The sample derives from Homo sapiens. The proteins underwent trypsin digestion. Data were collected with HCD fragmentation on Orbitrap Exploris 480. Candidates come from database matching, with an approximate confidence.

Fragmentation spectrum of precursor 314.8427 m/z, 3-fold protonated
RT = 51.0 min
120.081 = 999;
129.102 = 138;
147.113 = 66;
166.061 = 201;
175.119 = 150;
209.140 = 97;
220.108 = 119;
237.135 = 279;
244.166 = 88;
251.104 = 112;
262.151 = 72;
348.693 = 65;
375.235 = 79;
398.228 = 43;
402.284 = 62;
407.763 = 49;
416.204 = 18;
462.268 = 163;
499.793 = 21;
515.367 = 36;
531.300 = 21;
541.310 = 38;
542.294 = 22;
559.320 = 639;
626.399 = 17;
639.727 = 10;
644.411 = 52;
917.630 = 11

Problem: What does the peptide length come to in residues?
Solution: 8 residues.

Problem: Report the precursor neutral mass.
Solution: By the relation M = (m/z − 1.00728) × 3, M is 941.506 Da.

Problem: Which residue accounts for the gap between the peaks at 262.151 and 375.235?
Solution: The observed gap, 113.084, agrees with the residue mass of leucine or isoleucine (L/I), 113.084.

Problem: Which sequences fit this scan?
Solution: FVHPSLSR [confident, 99%]

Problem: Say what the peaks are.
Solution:
120.081: immonium F
175.119: y1
209.140: VH-28 internal
237.135: VH internal
262.151: y2
348.693: y6^2
375.235: y3
398.228: y7^2
462.268: y4
541.310: y5-18
542.294: y5-17
559.320: y5

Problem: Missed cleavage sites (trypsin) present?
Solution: Missed sites: 0.